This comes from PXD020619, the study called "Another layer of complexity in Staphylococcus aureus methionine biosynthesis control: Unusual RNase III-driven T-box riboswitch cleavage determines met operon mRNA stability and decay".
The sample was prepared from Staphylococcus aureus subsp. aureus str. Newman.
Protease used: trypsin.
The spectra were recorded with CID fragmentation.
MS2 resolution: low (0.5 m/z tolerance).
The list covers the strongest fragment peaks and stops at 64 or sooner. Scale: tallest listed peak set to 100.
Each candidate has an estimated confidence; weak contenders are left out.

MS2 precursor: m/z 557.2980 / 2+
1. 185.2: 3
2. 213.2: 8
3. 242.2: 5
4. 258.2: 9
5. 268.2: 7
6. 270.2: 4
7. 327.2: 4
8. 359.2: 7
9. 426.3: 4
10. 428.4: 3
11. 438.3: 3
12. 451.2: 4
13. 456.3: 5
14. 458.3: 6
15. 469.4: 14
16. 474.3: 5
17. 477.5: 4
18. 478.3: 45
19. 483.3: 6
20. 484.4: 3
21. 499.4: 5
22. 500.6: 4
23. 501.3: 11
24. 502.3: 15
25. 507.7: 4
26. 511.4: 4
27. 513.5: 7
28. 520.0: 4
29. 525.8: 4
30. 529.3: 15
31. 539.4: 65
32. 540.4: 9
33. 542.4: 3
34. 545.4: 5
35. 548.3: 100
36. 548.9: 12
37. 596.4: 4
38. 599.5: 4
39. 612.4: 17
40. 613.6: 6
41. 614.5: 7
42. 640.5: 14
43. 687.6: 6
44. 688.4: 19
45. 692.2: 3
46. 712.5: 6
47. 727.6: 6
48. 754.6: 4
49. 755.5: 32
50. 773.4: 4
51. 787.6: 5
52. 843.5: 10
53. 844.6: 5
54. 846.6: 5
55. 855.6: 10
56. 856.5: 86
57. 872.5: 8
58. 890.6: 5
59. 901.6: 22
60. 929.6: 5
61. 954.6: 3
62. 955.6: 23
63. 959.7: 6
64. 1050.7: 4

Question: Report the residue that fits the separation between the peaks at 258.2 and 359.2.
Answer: gap=101.0; residue=threonine (T); residue mass=101.0

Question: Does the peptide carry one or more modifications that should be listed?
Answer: Yes. To report: a heavy SILAC label on K11.

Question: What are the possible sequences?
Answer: SAVTDSDGIIK(+8) (0.99)

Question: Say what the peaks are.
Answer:
mz,ion
258.2,b3
359.2,b4
438.3,y4
456.3,b5-H2O
469.4,y9-H2O²⁺
474.3,b5
478.3,y9²⁺
548.3,prec-H2O²⁺
640.5,y6
755.5,y7
856.5,y8
955.6,y9
959.7,b10

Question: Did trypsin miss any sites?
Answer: No site was missed.

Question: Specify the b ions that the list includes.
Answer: b3, b4, b5 and b10.

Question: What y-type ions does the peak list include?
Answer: y4, y6, y7, y8 and y9.

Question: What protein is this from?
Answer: Tryptophan--tRNA ligase (trpS, P67592), residues 220 to 230.